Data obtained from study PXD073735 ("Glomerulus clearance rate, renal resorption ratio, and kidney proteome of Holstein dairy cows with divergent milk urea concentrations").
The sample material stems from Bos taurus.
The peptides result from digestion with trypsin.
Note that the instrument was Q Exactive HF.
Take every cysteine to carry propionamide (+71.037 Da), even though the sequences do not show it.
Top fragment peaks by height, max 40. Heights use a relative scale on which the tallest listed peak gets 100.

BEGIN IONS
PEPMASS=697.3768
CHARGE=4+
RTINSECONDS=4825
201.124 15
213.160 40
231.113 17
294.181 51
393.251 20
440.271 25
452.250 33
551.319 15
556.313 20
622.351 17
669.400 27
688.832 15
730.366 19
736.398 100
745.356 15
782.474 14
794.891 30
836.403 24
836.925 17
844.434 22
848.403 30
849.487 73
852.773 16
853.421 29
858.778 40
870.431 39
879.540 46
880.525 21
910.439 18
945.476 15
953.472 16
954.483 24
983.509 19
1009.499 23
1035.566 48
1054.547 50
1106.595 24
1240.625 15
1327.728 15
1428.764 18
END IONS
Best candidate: IVTGLDHDASIVHTETFAPILYVFK (very high)
Monoisotopic mass: 2785.4691 Da | Intensity explained: 48% | Cleavages seen: 13 of 24 | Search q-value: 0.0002 | Protein match: Alpha-aminoadipic semialdehyde dehydrogenase (ALDH7A1, Q2KJC9) | Protein positions: 413-437 | Species: Bos taurus | Specificity: one end was not made by the enzyme | Order taken from the database: I1-V2, T3-H7, D8-A9, I11-H13, T16-A18, F24-K25
Annotation: 294.18 is y2, 393.25 is y3, 556.31 is y4, 669.40 is y5, 782.47 is y6, 879.54 is y7, 440.27 is y7(2+), 1327.73 is y11, 1428.76 is y12, 622.35 is y16(3+), 858.78 is y23(3+), 213.16 is b2, 736.40 is b7, 1009.50 is b10, 794.89 is b15(2+), 954.48 is b18(2+), 945.48 is b18-H2O(2+), 201.12 is int(VT)